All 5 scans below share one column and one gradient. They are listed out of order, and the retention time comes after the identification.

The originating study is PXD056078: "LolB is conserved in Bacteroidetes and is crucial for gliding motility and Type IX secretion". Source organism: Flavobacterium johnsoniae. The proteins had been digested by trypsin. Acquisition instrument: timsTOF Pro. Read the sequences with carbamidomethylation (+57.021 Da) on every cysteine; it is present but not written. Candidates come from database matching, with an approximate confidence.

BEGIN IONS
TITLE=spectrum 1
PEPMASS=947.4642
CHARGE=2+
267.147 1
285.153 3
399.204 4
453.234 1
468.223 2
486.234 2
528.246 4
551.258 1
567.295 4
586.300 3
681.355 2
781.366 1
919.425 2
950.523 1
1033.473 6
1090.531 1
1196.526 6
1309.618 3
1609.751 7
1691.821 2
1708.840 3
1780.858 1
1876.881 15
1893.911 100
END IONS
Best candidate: NAVNSVIYNDYIHESR
Chance of being right: 99%
Matched peaks: 528.25 y4+; 919.43 y7+; 1033.47 y8+; 1196.53 y9+; 1309.62 y10+; 1609.75 y13+; 1708.84 y14+; 285.15 b3+; 399.20 b4+; 486.23 b5+; 1090.53 b10+; 1691.82 y14-NH3+; 267.15 b3-H2O+; 468.22 b5-H2O+; 567.30 b6-H2O+; 681.36 b7-NH3+; 1893.91 precursor+
Retention time: 32.5 min

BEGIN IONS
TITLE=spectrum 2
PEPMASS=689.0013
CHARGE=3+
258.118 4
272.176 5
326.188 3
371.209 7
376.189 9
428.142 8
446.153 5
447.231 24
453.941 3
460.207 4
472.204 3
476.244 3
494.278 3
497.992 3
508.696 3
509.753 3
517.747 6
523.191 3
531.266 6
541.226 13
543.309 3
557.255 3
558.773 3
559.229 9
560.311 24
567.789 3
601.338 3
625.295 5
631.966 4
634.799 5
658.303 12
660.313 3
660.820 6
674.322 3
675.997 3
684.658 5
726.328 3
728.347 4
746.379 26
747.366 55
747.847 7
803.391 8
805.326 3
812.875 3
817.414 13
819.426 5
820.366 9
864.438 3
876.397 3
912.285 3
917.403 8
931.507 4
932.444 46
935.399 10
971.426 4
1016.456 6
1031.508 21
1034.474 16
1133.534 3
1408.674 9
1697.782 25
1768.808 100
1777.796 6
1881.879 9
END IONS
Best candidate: DGN[+0.9840]GTIVYNVVDAGEIASNR
Chance of being right: 90%
Matched peaks: 376.19 y3+; 447.23 y4+; 560.31 y5+; 746.38 y7+; 817.41 y8+; 932.44 y9+; 1031.51 y10+; 446.15 b5+; 559.23 b6+; 658.30 b7+; 935.40 b9+; 1034.47 b10+; 1133.53 b11+; 428.14 b5-H2O+; 541.23 b6-H2O+; 917.40 b9-H2O+; 1016.46 b10-H2O+
Retention time: 43.2 min

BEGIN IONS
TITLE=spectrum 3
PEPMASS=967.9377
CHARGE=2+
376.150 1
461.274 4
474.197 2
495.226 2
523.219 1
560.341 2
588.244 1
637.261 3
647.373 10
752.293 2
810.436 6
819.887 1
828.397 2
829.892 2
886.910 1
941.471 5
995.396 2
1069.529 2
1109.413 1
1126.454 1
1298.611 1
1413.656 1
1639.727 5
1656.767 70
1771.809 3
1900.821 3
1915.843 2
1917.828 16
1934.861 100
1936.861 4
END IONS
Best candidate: YDPFNN[+0.9840]NQMYSVNSIK
Chance of being right: 90%
Not ruled out: YDPFNNN[+0.9840]QMYSVNSIK, 5%
The fragments leave the site open.
Matched peaks for the first candidate: 461.27 y4+; 560.34 y5+; 647.37 y6+; 810.44 y7+; 941.47 y8+; 1069.53 y9+; 1298.61 y11+; 1656.77 y14+; 1771.81 y15+; 376.15 b3+; 523.22 b4+; 637.26 b5+; 752.29 b6+; 1639.73 y14-NH3+; 819.89 y14-H2O++; 495.23 a4+; 1934.86 precursor+; 474.20 int(DPFN); 588.24 int(PFNN[+0.9840]N)
Retention time: 38.9 min

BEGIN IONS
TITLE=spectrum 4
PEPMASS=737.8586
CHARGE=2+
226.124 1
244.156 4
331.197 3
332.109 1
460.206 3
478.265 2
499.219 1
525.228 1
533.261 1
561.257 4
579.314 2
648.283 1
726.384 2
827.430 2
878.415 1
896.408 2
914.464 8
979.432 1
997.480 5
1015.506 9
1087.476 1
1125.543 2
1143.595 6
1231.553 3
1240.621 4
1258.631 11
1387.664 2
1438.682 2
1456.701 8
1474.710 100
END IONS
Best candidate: SEDKTSTFTFSPK
Chance of being right: 99%
Matched peaks: 331.20 y3+; 478.27 y4+; 579.31 y5+; 726.38 y6+; 827.43 y7+; 914.46 y8+; 1015.51 y9+; 1143.60 y10+; 1258.63 y11+; 1387.66 y12+; 332.11 b3+; 460.21 b4+; 561.26 b5+; 648.28 b6+; 896.41 b8+; 499.22 b9++; 1231.55 b11+; 1240.62 y11-H2O+; 979.43 b9-H2O+; 1474.71 precursor+
Retention time: 25.1 min

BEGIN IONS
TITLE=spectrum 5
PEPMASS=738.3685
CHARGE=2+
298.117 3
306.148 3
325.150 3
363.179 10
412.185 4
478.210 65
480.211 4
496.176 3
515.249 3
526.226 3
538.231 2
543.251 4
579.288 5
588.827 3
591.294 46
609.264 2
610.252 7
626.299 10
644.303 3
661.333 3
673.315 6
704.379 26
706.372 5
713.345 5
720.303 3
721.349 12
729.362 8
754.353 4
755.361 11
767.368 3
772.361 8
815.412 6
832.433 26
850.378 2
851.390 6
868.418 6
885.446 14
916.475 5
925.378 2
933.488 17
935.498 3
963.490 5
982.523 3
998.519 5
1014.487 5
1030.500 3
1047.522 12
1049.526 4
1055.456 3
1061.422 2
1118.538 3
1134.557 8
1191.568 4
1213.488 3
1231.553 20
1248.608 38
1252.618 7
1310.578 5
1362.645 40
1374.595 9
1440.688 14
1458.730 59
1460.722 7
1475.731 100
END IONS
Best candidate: INGGSNTQLLN[+0.9840]GMR
Chance of being right: 98%
Matched peaks: 363.18 y3+; 478.21 y4+; 591.29 y5+; 704.38 y6+; 832.43 y7+; 933.49 y8+; 1047.52 y9+; 1134.56 y10+; 1191.57 y11+; 1248.61 y12+; 1362.65 y13+; 543.25 b6+; 644.30 b7+; 772.36 b8+; 885.45 b9+; 998.52 b10+; 815.41 y7-NH3+; 1030.50 y9-NH3+; 1231.55 y12-NH3+; 673.32 y13-NH3++; 325.15 b4-NH3+; 412.19 b5-NH3+; 526.23 b6-NH3+; 626.30 b7-H2O+; 754.35 b8-H2O+; 868.42 b9-NH3+; 729.36 precursor-H2O++; 1475.73 precursor+
Retention time: 26.8 min